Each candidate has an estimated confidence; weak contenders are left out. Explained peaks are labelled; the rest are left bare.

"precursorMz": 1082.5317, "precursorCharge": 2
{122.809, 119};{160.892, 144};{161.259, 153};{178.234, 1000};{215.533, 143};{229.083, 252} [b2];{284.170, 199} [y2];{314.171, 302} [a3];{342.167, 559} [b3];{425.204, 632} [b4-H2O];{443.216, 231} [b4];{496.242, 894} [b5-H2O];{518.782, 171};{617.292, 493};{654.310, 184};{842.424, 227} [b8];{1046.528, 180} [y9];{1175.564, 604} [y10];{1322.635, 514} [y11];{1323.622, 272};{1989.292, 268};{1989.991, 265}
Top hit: (ac)-GELTATNLFESQTIFADHK, probability 90%
PTMs: acetylation on the N-terminus
Backbone bonds with an ion: 7 of 18
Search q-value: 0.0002
Observed mass: 2163.049 Da

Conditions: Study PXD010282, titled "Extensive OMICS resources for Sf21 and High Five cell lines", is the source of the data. Species listed for the study: Spodoptera frugiperda and Trichoplusia ni. Experimental condition: strain: High Five; material: cells; extract: tryptic peptides, high pH reversed-phase prefractionated; method: MaxQuant Andromeda peak list, HCD FTMS. The digestion used trypsin. These are deconvoluted peaks, so an ion of higher charge, the precursor included, can appear at its 1+ m/z.